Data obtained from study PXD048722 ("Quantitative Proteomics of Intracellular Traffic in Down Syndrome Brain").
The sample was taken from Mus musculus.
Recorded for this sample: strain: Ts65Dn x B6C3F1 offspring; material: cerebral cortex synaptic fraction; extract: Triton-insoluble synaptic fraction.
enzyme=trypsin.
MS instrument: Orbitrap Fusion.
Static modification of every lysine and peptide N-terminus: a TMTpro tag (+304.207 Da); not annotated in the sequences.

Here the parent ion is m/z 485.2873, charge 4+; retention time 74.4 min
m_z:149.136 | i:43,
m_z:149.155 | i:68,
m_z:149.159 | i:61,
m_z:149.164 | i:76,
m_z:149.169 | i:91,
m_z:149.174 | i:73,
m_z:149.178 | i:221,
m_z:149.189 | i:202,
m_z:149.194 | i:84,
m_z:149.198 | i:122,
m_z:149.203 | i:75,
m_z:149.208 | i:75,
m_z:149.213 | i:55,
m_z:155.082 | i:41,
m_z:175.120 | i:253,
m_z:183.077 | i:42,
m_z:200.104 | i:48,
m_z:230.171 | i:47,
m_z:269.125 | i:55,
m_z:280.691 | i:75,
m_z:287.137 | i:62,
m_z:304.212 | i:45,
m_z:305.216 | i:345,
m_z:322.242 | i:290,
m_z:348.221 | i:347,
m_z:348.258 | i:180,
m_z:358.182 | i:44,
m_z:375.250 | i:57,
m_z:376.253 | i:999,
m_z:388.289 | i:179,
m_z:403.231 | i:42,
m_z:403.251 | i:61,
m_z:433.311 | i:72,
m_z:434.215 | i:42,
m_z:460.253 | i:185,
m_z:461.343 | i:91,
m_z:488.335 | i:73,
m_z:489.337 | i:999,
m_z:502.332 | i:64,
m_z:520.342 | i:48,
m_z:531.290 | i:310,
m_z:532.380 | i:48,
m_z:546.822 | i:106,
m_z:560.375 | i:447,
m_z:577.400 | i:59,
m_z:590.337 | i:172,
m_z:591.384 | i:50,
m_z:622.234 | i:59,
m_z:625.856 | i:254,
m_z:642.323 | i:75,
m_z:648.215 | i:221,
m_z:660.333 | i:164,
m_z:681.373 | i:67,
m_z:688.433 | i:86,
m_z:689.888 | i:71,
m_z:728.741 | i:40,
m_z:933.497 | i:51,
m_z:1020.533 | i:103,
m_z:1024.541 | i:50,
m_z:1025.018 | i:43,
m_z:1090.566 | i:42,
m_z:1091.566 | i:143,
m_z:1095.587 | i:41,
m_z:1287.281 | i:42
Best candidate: AIAQASKEAGVER, 99%
Modifications: only the fixed ones
Elemental formula: C71[13C]14H146N20[15N]4O26
Theoretical neutral mass: 1937.1191 Da
Share of listed intensity explained: 59%
Protein: NADH dehydrogenase [ubiquinone] 1 alpha subcomplex subunit 9, mitochondrial (Ndufa9, Q9DC69)
Protein positions: 151-163
Taxon: Mus musculus
Measured neutral mass: 1937.120 Da
Order not shown by the fragments: V11-E12
Peak assignments: 489.337 b2, 376.253 b1, 560.375 b3, 305.216 whole tag, 531.290 y5, 625.856 y9(2+), 175.120 y1, 460.253 y4, 348.258 a1, 590.337 y8(2+), 660.333 y6, 546.822 y7(2+), 461.343 a2, 688.433 b4, 642.323 y6-18, 689.888 y10(2+), 681.373 y10-17(2+), 502.332 SK-18 internal, 287.137 y2-17, 591.384 ASK internal, 532.380 a3, 520.342 SK internal, 200.104 AQ internal, 403.231 y3